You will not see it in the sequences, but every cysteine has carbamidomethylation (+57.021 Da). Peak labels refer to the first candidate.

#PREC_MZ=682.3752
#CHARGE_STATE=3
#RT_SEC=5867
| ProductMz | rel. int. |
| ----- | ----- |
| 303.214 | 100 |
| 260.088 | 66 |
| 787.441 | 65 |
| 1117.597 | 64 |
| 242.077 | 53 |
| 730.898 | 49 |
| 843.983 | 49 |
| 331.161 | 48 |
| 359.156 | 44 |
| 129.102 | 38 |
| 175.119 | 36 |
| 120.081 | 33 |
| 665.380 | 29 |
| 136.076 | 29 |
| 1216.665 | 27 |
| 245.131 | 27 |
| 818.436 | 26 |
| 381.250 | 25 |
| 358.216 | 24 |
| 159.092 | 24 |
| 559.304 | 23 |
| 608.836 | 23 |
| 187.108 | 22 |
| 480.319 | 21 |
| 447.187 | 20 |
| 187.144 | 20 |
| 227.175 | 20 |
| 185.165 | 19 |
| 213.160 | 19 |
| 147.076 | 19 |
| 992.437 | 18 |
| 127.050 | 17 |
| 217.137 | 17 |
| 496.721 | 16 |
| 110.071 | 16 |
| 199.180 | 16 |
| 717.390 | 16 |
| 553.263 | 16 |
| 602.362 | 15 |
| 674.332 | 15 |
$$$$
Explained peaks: y1 = 175.12, y2 = 303.21, y5 = 602.36, y6 = 717.39, y7 = 818.44, y10 = 1117.60, y10 2+ = 559.30, y11 = 1216.67, y11 2+ = 608.84, y12 2+ = 665.38, y13 2+ = 730.90, y14 2+ = 787.44, y15 2+ = 843.98, b3 = 260.09, b4 = 359.16, b2-H2O = 127.05, b3-H2O = 242.08, a4 = 331.16, internal-VI-CO = 185.17, internal-II-CO = 199.18, internal-VI = 213.16, internal-IM-CO = 217.14, internal-II = 227.18, internal-IM = 245.13, internal-IIM = 358.22
Top candidate: GSDVIIMLVGNKTDLADKR
P(correct): 0.99
Modified residues: none; Elemental formula: C87H153N25O29S; Monoisotopic mass: 2044.0987 Da; Precursor error: +2.5 ppm; Bonds covered: 12 of 18; Observed mass: 2044.104 Da

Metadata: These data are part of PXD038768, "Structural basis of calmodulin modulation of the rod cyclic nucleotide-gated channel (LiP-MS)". The material is from Bos taurus. Limited proteolysis coupled to mass spectrometry (LiP-MS) was used to map structural changes in the rod cyclic nucleotide-gated channel when it binds calmodulin, directly in native bovine rod outer segment membranes. Membrane suspensions were incubated with increasing amounts of calmodulin (0-3 ug) and briefly digested with proteinase K (LiP), or mock-treated with water as trypsin-only controls, in quadruplicates. Sample details: material: rod outer segment membranes. Peptides were produced with trypsin as the protease. Measured on Orbitrap Exploris 480 (HCD).